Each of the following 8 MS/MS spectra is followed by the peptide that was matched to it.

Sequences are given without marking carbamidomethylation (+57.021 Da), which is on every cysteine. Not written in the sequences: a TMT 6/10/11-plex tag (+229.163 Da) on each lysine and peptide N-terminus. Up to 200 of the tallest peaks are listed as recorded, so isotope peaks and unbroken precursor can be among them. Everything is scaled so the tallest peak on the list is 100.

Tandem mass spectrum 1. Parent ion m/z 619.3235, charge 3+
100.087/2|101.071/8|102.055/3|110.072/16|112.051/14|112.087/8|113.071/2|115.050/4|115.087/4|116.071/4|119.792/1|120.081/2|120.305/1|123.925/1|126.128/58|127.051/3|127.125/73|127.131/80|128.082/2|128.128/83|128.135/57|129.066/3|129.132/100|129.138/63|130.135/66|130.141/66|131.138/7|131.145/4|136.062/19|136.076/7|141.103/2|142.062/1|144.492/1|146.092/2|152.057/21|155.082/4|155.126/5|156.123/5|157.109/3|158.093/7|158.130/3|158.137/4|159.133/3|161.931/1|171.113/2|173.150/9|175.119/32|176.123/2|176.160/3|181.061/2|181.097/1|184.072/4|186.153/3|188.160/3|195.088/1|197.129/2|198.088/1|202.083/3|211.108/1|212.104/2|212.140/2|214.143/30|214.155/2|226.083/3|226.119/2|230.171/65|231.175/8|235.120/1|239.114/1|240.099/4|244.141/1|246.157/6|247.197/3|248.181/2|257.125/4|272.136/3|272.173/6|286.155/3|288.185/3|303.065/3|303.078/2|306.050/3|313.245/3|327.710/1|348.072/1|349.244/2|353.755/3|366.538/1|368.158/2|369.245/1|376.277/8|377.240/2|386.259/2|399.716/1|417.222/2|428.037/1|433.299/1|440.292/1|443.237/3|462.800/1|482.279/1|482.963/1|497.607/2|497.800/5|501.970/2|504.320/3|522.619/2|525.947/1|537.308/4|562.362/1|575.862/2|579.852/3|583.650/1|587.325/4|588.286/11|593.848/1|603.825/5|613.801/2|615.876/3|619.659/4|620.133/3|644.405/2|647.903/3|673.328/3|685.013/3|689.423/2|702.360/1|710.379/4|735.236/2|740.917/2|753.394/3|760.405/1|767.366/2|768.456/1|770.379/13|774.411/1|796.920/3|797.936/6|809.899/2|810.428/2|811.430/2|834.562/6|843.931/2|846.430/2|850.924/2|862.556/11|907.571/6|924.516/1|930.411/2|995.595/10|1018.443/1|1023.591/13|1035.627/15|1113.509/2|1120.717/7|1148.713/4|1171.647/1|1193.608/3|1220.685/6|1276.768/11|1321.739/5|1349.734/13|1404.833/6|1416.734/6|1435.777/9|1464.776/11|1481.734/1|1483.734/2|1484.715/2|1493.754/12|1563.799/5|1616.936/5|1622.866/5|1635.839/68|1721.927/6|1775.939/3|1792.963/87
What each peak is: 101.071 immonium Q, 102.055 immonium E, 112.087 immonium R-NH3, 120.081 immonium F, 126.128 reporter, 127.125 reporter, 127.131 reporter, 128.128 reporter, 128.135 reporter, 129.132 reporter, 129.138 reporter, 130.135 reporter, 130.141 reporter, 131.138 reporter, 131.145 reporter, 157.109 y1-H2O, 158.093 y1-NH3, 175.119 y1, 176.123 y1 iso1, 230.171 intact tag, 231.175 intact tag iso1, 246.157 y2, 349.244 a1, 377.240 b1, 443.237 y4-CH4SO, 673.328 y6-CH4SO, 770.379 y7-CH4SO, 834.562 a3, 862.556 b3, 930.411 y8-CH4SO, 1220.685 b6, 1321.739 a7, 1349.734 b7
Match: FKQCPTENM[Oxidation]AR - good
Species: Homo sapiens

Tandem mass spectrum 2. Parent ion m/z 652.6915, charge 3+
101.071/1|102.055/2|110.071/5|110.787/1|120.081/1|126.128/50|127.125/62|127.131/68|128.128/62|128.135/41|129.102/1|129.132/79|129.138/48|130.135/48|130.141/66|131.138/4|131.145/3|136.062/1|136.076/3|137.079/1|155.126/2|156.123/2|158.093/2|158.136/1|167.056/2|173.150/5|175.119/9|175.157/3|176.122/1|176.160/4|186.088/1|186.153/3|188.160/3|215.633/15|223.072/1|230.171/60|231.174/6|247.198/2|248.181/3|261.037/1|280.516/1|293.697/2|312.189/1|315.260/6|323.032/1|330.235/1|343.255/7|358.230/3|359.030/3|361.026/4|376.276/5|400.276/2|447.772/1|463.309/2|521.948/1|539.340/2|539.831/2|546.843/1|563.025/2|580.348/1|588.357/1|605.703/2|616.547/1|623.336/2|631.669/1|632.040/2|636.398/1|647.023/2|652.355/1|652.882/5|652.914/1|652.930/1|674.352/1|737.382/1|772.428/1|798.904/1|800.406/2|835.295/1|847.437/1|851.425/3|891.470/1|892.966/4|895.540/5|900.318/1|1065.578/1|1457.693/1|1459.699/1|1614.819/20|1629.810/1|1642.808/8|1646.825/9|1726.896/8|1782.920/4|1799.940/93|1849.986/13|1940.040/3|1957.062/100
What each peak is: 126.128 reporter, 127.125 reporter, 127.131 reporter, 128.128 reporter, 128.135 reporter, 129.132 reporter, 129.138 reporter, 130.135 reporter, 130.141 reporter, 131.138 reporter, 131.145 reporter, 230.171 intact tag, 231.174 intact tag iso1, 315.260 a1, 343.255 b1, 376.276 y1, 400.276 b2, 463.309 y2, 588.357 b4, 623.336 y3, 647.023 p-NH3+++, 737.382 y5, 798.904 y11-NH3++, 851.425 y6
Match: IGTSCKNGGCSK - good
Species: Homo sapiens

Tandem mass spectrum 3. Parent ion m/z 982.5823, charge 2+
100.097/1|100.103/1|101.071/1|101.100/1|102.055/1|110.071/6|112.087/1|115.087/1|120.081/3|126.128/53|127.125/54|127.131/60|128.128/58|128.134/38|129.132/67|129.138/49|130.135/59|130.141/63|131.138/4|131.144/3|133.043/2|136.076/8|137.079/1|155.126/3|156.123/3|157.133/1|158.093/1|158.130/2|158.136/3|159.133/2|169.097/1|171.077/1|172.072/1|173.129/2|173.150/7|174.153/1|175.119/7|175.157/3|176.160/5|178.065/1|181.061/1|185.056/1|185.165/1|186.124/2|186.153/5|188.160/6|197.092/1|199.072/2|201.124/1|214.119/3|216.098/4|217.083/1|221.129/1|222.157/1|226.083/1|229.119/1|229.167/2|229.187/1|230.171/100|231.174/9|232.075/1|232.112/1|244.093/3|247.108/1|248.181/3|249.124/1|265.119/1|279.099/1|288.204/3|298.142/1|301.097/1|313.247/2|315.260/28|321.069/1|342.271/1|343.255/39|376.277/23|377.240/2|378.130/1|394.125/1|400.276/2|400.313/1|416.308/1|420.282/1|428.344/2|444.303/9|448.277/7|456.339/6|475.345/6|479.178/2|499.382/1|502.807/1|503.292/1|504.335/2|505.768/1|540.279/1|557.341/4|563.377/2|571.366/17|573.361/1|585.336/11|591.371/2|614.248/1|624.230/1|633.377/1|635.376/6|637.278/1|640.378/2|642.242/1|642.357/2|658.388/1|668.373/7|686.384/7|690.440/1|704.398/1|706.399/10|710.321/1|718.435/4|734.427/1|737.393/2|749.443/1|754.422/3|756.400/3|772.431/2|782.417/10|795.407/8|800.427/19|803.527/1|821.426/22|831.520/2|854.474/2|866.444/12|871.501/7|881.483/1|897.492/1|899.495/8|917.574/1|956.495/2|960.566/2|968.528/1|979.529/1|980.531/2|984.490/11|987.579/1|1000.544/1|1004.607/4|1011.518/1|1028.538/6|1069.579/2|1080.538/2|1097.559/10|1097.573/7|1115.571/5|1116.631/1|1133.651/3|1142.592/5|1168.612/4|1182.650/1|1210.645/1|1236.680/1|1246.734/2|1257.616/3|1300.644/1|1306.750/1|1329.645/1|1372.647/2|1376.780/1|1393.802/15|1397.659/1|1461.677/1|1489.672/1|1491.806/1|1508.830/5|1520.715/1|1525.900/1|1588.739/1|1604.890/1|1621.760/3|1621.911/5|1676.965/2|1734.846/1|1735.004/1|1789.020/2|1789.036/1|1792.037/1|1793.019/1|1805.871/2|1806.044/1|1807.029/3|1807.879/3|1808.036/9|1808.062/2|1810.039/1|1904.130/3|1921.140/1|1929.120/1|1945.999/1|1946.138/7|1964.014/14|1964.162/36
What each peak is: 102.055 immonium E, 112.087 immonium R-NH3, 120.081 immonium F, 126.128 reporter, 127.125 reporter, 127.131 reporter, 128.128 reporter, 128.134 reporter, 129.132 reporter, 129.138 reporter, 130.135 reporter, 130.141 reporter, 131.138 reporter, 131.144 reporter, 158.093 y1-NH3, 175.119 y1, 230.171 intact tag, 231.174 intact tag iso1, 288.204 y2, 315.260 a1, 343.255 b1, 428.344 a2, 456.339 b2, 502.807 y7++, 503.292 y4, 571.366 b3, 573.361 internal-KTN, 690.440 a4, 718.435 b4, 803.527 a5, 831.520 b5, 917.574 y6, 960.566 b6, 987.579 y7-NH3, 1004.607 y7, 1116.631 y8-NH3, 1133.651 y8, 1246.734 y9, 1376.780 y10-NH3, 1393.802 y10, 1491.806 y11-NH3, 1508.830 y11, 1604.890 y12-NH3, 1621.911 y12, 1676.965 b11, 1964.162 p
Match: LIDFLESGKTNLR - firm
Species: Homo sapiens

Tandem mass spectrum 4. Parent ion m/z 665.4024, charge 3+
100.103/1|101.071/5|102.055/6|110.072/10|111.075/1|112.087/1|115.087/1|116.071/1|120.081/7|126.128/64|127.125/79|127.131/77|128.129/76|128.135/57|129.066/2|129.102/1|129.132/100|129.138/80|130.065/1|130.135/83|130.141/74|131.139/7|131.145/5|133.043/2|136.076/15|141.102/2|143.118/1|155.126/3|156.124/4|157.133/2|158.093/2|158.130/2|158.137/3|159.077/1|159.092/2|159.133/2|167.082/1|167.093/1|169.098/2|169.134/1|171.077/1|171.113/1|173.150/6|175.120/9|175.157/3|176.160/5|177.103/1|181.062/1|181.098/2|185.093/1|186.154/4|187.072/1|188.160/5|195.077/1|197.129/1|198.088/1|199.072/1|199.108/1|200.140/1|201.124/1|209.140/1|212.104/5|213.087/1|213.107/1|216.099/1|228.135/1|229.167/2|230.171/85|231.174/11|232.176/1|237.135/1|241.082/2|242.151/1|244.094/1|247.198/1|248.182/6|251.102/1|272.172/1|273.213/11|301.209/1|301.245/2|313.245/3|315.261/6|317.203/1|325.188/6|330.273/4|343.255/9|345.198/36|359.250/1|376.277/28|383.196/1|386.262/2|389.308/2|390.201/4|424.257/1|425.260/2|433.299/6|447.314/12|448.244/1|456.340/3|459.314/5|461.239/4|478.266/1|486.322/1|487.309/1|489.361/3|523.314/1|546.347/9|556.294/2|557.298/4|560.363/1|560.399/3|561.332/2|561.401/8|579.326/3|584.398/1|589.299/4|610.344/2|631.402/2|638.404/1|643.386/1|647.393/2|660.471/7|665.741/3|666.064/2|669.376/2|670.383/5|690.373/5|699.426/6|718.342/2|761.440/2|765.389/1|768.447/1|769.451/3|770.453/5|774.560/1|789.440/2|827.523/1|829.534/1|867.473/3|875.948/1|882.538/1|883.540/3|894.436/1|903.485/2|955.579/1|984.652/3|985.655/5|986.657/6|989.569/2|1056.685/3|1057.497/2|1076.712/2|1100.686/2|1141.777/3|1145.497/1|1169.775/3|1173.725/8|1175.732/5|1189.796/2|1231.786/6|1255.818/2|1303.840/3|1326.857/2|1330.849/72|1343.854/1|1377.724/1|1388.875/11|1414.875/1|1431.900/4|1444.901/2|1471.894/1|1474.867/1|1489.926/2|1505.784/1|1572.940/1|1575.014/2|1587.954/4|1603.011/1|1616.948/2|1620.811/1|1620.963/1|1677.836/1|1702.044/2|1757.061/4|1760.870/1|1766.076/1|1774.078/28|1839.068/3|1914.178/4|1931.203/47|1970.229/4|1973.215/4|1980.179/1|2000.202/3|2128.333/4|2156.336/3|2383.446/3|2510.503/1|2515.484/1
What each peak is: 101.071 immonium Q, 126.128 reporter, 127.125 reporter, 127.131 reporter, 128.129 reporter, 128.135 reporter, 129.132 reporter, 129.138 reporter, 130.135 reporter, 130.141 reporter, 131.139 reporter, 131.145 reporter, 230.171 intact tag, 231.174 intact tag iso1, 232.176 intact tag iso2, 315.261 a1, 343.255 b1, 359.250 y1-NH3, 376.277 y1, 456.340 b2, 459.314 y2-CH4SO, 523.314 y2, 560.363 y3-CH4SO, 584.398 b3, 647.393 y4-CH4SO, 699.426 b4, 761.440 y5-CH4SO, 1056.685 b5, 1141.777 a6, 1169.775 b6, 1231.786 y7-CH4SO, 1471.894 b9, 1474.867 y9-CH4SO, 1587.954 y10-CH4SO
Match: ILQDKLNSTM[Oxidation]K - good
Species: Homo sapiens

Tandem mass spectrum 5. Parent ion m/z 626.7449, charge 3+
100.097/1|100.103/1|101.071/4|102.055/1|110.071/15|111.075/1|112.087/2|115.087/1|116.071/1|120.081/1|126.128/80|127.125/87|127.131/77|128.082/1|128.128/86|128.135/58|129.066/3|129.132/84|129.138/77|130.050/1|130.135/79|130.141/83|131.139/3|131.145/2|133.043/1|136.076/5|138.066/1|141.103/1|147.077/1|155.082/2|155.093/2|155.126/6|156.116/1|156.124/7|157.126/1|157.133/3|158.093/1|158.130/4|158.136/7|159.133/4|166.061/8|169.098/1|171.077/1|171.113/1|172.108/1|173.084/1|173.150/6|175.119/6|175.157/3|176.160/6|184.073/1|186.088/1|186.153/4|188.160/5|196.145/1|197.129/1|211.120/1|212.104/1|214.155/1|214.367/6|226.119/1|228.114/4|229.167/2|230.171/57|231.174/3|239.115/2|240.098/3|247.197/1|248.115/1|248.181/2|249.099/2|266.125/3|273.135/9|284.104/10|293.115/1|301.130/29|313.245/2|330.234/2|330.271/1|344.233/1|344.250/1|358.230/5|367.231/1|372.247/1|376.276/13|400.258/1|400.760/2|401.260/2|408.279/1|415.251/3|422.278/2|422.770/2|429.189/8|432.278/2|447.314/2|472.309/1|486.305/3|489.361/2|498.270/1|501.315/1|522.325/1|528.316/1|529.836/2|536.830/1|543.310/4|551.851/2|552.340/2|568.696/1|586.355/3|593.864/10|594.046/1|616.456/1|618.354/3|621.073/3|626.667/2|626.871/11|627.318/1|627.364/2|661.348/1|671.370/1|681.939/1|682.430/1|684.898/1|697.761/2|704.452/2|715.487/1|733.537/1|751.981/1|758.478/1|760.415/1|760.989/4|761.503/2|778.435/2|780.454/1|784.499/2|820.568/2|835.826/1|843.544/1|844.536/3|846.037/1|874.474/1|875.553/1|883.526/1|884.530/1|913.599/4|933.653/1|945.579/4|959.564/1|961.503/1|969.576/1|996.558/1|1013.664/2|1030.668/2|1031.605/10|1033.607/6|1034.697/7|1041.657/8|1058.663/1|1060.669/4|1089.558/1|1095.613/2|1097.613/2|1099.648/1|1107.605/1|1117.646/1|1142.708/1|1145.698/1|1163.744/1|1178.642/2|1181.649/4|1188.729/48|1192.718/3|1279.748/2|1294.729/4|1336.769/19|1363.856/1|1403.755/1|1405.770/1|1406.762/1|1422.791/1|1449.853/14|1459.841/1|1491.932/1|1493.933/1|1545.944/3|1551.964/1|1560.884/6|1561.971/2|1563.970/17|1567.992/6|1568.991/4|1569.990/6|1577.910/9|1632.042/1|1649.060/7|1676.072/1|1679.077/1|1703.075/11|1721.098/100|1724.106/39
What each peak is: 101.071 immonium Q, 102.055 immonium E, 126.128 reporter, 127.125 reporter, 127.131 reporter, 128.128 reporter, 128.135 reporter, 129.132 reporter, 129.138 reporter, 130.135 reporter, 130.141 reporter, 131.139 reporter, 131.145 reporter, 230.171 intact tag, 231.174 intact tag iso1, 330.234 a1, 358.230 b1, 376.276 y1, 422.770 b3++, 529.836 b5++, 621.073 p-NH3+++, 715.487 b2, 733.537 y2, 751.981 b7++, 820.568 y3, 844.536 b3, 933.653 y4, 945.579 b4, 1030.668 a5, 1034.697 y5, 1058.663 b5, 1145.698 b6, 1163.744 y6
Match: QKETISKK - good
Species: Homo sapiens

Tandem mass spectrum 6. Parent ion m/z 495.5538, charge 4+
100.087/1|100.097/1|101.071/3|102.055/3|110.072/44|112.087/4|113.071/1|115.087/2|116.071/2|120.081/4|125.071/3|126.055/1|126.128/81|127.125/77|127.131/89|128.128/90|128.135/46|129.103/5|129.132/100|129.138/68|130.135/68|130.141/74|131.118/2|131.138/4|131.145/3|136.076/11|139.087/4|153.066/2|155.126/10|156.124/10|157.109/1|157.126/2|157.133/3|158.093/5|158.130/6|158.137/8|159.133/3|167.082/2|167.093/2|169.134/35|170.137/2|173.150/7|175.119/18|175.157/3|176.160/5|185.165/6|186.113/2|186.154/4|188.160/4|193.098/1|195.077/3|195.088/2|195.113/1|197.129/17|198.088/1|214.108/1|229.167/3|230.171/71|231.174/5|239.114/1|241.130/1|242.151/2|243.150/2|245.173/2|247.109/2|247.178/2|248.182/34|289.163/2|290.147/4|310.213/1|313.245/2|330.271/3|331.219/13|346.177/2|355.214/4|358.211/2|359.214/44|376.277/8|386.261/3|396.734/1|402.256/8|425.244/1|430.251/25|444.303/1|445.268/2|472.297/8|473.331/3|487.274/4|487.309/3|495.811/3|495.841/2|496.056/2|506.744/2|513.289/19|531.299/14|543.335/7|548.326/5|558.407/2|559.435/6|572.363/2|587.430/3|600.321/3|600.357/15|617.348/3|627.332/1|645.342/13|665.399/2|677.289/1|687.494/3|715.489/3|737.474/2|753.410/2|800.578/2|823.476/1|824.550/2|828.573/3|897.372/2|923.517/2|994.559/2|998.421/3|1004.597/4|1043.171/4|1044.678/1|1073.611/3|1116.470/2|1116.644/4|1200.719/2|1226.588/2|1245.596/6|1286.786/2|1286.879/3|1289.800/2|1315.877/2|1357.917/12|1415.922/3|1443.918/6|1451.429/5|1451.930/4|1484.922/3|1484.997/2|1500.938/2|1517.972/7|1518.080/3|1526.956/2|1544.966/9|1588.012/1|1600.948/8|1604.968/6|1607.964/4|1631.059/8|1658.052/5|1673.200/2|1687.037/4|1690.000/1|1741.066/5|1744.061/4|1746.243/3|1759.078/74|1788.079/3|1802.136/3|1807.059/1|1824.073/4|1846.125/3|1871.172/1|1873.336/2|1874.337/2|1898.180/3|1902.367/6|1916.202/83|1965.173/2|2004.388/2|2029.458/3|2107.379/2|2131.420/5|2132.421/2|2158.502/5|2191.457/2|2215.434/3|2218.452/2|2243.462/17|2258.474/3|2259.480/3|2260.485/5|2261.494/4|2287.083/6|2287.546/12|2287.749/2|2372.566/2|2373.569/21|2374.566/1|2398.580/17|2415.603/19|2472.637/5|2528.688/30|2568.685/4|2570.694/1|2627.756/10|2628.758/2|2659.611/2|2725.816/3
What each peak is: 101.071 immonium Q, 102.055 immonium E, 112.087 immonium R-NH3, 126.128 reporter, 127.125 reporter, 127.131 reporter, 128.128 reporter, 128.135 reporter, 129.132 reporter, 129.138 reporter, 130.135 reporter, 130.141 reporter, 131.138 reporter, 131.145 reporter, 153.066 y2-NH3++, 157.109 y1-H2O, 158.093 y1-NH3, 175.119 y1, 230.171 intact tag, 231.174 intact tag iso1, 559.435 a1, 587.430 b1, 687.494 a2, 715.489 b2, 800.578 a3, 828.573 b3, 1200.719 y8-CH4SO, 1415.922 a6, 1443.918 b6, 1526.956 b7-H2O, 1544.966 b7, 1658.052 b8
Match: KQLEKETLM[Oxidation]R - good
Species: Homo sapiens

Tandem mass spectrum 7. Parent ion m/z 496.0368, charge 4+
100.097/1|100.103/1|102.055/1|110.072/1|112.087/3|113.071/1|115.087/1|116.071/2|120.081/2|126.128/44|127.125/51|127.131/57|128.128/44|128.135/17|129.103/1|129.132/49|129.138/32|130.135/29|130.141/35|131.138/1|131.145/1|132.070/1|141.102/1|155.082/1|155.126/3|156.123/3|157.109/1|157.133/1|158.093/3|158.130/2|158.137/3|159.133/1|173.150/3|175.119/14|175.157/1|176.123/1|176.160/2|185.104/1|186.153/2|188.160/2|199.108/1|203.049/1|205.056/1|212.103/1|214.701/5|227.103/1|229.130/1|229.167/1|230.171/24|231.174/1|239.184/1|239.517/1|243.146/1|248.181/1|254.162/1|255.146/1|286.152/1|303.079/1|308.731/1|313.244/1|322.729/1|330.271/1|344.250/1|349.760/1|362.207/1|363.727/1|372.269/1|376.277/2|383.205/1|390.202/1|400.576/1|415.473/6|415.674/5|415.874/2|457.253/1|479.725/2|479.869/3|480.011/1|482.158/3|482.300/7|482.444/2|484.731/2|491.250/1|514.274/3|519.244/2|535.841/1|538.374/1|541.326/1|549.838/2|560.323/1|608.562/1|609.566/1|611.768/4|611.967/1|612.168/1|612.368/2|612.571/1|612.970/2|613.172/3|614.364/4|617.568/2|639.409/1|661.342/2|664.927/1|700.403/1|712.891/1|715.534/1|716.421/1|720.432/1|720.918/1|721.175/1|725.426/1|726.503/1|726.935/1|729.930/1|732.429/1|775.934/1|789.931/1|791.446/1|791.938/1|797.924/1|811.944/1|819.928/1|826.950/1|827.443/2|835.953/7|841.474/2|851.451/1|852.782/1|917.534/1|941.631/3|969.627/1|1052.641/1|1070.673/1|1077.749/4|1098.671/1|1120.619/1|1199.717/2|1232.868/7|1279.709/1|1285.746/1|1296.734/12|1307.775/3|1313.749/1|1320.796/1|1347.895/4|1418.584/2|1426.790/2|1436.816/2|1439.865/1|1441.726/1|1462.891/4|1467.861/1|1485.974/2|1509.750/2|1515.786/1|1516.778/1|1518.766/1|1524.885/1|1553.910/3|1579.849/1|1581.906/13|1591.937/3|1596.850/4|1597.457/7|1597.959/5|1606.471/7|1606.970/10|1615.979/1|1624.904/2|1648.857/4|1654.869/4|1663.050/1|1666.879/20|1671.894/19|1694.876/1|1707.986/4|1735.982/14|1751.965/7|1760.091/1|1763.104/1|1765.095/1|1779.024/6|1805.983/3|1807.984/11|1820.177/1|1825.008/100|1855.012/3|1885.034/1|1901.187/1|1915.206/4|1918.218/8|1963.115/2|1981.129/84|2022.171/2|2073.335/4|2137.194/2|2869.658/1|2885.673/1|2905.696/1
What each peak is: 102.055 immonium E, 112.087 immonium R-NH3, 120.081 immonium F, 126.128 reporter, 127.125 reporter, 127.131 reporter, 128.128 reporter, 128.135 reporter, 129.132 reporter, 129.138 reporter, 130.135 reporter, 130.141 reporter, 131.138 reporter, 131.145 reporter, 157.109 y1-H2O, 158.093 y1-NH3, 175.119 y1, 176.123 y1 iso1, 229.130 y5++, 230.171 intact tag, 231.174 intact tag iso1, 286.152 y3-NH3, 362.207 a1, 383.205 y4-NH3, 390.202 b1, 457.253 y5, 491.250 a2, 514.274 y6, 519.244 b2, 560.323 b9+++, 661.342 y7, 725.426 b6-H2O++, 1320.796 b5, 1439.865 a6, 1462.891 y10, 1467.861 b6, 1524.885 b7, 1553.910 a8, 1581.906 b8, 1591.937 y11, 1707.986 a10, 1735.982 b10, 1981.129 p
Match: CESKKFGGPGAR - good
Species: Homo sapiens

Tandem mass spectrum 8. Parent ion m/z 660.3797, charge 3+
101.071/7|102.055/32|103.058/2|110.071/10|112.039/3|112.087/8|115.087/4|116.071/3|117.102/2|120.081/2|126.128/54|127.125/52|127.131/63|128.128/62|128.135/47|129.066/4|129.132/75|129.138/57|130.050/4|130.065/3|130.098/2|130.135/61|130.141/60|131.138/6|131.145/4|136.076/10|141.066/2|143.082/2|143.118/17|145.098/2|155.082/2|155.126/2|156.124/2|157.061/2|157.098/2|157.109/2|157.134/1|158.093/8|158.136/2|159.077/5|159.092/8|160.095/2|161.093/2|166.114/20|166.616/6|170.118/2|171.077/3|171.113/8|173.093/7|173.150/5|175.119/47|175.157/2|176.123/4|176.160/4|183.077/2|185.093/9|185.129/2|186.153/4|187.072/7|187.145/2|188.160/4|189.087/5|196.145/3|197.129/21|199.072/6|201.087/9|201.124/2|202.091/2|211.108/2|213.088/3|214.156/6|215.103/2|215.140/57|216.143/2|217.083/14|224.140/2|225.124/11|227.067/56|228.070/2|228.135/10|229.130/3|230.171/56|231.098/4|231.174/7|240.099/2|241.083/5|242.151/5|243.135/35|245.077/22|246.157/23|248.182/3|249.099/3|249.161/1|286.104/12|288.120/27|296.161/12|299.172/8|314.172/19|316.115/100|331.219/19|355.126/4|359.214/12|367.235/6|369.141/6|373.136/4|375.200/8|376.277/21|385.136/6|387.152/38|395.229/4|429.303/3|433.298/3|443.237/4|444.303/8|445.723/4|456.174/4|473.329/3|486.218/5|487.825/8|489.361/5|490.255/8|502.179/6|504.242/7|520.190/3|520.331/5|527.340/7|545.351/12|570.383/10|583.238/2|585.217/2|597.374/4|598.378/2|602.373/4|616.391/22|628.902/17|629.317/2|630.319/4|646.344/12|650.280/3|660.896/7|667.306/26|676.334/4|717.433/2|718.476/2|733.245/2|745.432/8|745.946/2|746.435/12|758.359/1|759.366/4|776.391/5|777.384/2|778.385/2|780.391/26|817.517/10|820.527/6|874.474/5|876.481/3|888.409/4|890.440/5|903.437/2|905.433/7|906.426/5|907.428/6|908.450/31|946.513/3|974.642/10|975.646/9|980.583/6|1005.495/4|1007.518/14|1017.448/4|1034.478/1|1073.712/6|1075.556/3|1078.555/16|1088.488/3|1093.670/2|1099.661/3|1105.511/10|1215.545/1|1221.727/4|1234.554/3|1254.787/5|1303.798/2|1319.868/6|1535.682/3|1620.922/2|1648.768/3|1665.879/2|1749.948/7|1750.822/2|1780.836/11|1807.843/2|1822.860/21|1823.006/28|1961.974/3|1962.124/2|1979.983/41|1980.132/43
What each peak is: 102.055 immonium E, 103.058 immonium E iso1, 126.128 reporter, 127.125 reporter, 127.131 reporter, 128.128 reporter, 128.135 reporter, 129.132 reporter, 129.138 reporter, 130.135 reporter, 130.141 reporter, 131.138 reporter, 131.145 reporter, 159.092 immonium W, 160.095 immonium W iso1, 230.171 intact tag, 231.174 intact tag iso1, 331.219 a1, 359.214 b1, 376.277 y1, 433.298 y2, 487.825 y5++, 490.255 b2, 520.331 y3, 676.334 b3, 759.366 b4-H2O, 777.384 b4, 888.409 b5-H2O, 974.642 y5, 975.646 y5 iso1, 1005.495 b6, 1073.712 y6, 1303.798 y8, 1620.922 y10
Match: EMWTEVPKSGK - good
Species: Homo sapiens

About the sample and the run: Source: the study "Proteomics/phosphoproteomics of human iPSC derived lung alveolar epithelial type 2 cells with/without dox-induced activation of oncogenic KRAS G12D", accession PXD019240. Species: Homo sapiens. Protease for the digest: trypsin. The experiment used Q Exactive HF-X as its mass spectrometer. Peaks come from MaxQuant's processed lists, in which most multiply charged fragments are given as 1+.